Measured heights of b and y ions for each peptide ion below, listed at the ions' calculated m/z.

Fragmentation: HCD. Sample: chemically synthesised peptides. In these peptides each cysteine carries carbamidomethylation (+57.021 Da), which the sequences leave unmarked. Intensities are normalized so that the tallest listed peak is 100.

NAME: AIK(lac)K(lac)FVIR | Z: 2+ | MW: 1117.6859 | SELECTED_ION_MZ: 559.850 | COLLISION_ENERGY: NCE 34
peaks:
175.119 <22> y1; 185.128 <9> b2; 288.203 <11> y2;
367.732 <1> y5(2+); 385.245 <13> b3; 387.271 <10> y3;
467.790 <22> y6(2+); 524.332 <3> y7(2+); 534.340 <43> y4;
585.361 <2> b4; 732.429 <1> b5; 734.456 <70> y5;
934.572 <100> y6; 1047.656 <2> y7

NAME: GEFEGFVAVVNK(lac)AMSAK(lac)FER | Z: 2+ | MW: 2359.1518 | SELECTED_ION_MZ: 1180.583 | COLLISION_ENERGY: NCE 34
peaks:
175.119 <100> y1; 187.071 <38> b2; 304.162 <35> y2;
334.140 <62> b3; 722.383 <29> y5; 940.456 <30> y7;
1011.493 <37> y8; 1211.609 <21> y9; 1325.652 <42> y10;
1424.720 <79> y11; 1523.789 <41> y12; 1594.826 <41> y13

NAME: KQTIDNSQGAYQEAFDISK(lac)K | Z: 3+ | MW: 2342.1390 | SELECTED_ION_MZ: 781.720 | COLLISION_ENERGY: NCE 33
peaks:
147.113 <40> y1; 257.161 <10> b2; 347.229 <46> y2;
358.208 <7> b3; 394.201 <12> b7(2+); 434.261 <100> y3;
471.293 <81> b4; 486.741 <22> b9(2+); 547.345 <44> y4;
586.320 <17> b5; 662.372 <58> y5; 700.362 <15> b6;
732.342 <8> b13(2+); 787.394 <12> b7; 809.440 <82> y6;
880.477 <95> y7; 915.453 <20> b8; 955.450 <13> b17(2+);
972.474 <26> b9; 1009.520 <86> y8; 1043.512 <84> b10;
1137.579 <37> y9; 1206.575 <36> b11; 1300.642 <19> y10;
1428.701 <10> y12

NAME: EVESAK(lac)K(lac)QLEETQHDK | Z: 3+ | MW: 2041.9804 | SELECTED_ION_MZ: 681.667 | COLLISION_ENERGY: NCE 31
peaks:
147.113 <100> y1; 200.103 <28> y3(2+); 229.118 <52> b2;
262.140 <34> y2; 314.656 <2> y5(2+); 399.199 <12> y3;
445.193 <6> b4; 500.241 <29> y8(2+); 527.257 <17> y4;
564.270 <4> y9(2+); 628.305 <20> y5; 643.827 <1> b10(2+);
757.348 <20> y6; 764.386 <31> y11(2+); 799.905 <30> y12(2+);
843.421 <24> y13(2+); 886.390 <41> y7; 891.431 <21> b14(2+);
907.942 <3> y14(2+); 999.474 <30> y8; 1127.533 <41> y9;
1327.649 <5> y10

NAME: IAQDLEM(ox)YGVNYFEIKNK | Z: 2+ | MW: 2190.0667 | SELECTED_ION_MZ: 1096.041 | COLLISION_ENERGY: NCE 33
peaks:
147.113 <26> y1; 185.128 <35> b2; 261.156 <100> y2;
313.187 <30> b3; 389.251 <65> y3; 428.214 <90> b4;
502.335 <19> y4; 541.298 <21> b5; 817.376 <11> b7;
1037.461 <14> b9

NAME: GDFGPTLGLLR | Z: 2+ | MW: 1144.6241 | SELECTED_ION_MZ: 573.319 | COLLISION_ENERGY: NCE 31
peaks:
173.056 <11> b2; 175.119 <32> y1; 288.203 <11> y2;
320.124 <15> b3; 336.724 <1> y6(2+); 377.146 <6> b4;
385.250 <61> y7(2+); 401.287 <6> y3; 413.761 <2> y8(2+);
458.309 <84> y4; 474.198 <1> b5; 487.295 <5> y9(2+);
571.393 <35> y5; 672.440 <28> y6; 688.330 <3> b7;
769.493 <98> y7; 826.515 <100> y8; 973.583 <9> y9

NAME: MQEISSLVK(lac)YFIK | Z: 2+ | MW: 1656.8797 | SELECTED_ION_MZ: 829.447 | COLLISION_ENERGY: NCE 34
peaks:
147.113 <100> y1; 260.106 <83> b2; 260.197 <36> y2;
389.149 <81> b3; 407.265 <23> y3; 570.329 <65> y4;
770.445 <61> y5; 869.513 <23> y6; 982.597 <20> y7;
1156.661 <65> y9; 1398.788 <80> y11